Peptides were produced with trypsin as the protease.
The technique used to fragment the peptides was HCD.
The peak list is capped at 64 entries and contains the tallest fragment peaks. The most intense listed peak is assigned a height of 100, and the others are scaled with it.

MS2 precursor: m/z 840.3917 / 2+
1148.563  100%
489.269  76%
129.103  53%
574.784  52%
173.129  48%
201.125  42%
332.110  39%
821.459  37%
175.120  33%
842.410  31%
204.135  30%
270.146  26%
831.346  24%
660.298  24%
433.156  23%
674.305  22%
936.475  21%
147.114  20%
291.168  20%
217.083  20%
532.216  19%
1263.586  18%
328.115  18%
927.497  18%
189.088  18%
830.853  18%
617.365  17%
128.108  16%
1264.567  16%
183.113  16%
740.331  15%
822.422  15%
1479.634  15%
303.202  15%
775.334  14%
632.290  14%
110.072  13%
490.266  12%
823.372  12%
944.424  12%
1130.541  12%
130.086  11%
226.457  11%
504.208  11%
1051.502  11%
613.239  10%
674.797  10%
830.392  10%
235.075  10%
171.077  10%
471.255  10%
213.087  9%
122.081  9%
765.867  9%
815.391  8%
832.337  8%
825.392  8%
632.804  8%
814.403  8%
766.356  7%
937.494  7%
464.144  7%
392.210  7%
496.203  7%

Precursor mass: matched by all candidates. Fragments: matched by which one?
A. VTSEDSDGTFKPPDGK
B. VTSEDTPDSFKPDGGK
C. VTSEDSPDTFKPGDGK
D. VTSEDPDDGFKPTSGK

D

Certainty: very high
Assignments:
y11 1148.56
y5 489.27
y1-H2O 129.10
y11(2+) 574.78
a2 173.13
b2 201.13
internal SED 332.11
y8 821.46
y2 204.14
b3-H2O 270.15
internal PDDGFK 660.30
internal TSED 433.16
y9 936.48
y1 147.11
y3 291.17
internal SE 217.08
b5 532.22
y12 1263.59
internal DPD 328.12
internal TS 189.09
y6 617.37
b2-H2O 183.11
y14(2+) 740.33
y14 1479.63
y12(2+) 632.29
y11-H2O 1130.54
y1-NH3 130.09
y10 1051.50
internal TS-H2O 171.08
y5-H2O 471.26
internal DP 213.09
y4 392.21